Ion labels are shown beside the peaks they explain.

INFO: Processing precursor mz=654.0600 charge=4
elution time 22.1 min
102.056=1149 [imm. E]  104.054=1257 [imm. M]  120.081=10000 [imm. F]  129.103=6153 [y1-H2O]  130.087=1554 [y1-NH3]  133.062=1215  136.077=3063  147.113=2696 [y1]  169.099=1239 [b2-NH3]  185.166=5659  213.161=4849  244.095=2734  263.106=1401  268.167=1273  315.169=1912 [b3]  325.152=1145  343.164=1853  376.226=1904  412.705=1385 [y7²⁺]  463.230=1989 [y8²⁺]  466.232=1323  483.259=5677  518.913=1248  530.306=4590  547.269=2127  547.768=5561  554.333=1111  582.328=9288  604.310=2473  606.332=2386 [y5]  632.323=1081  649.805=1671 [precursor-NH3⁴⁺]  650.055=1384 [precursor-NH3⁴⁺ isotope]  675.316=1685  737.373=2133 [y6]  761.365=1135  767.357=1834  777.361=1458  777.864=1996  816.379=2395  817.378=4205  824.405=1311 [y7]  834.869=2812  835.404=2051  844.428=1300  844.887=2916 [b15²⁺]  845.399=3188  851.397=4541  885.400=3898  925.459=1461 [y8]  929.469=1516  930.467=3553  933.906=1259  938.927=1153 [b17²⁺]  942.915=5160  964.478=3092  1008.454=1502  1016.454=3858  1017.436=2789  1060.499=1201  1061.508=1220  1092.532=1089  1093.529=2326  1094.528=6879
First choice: KGEPVVFDTDEQPMDTSMEKMAK [90%]
Modifications: none
Monoisotopic mass: 2612.1808 Da
Mass error: +11.5 ppm
Matched intensity: 26%
Backbone bonds with an ion: 6 of 22
Precursor neutral mass: 2612.211 Da
Order not fixed by the main ion series: K1-E3, P4-D15, E19-A22

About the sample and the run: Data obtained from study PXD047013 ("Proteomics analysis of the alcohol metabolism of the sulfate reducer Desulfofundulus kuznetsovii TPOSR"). Source species: Desulfofundulus sp. TPOSR. Conditions of this sample: strain: TPOSR (DSM 110707); genome: GCF_011393055.1; material: cells; treatment: methanol (20 mM) as electron donor; time: mid-exponential phase. The digestion used trypsin. Acquisition details: instrument Orbitrap Exploris 480, fragmentation HCD.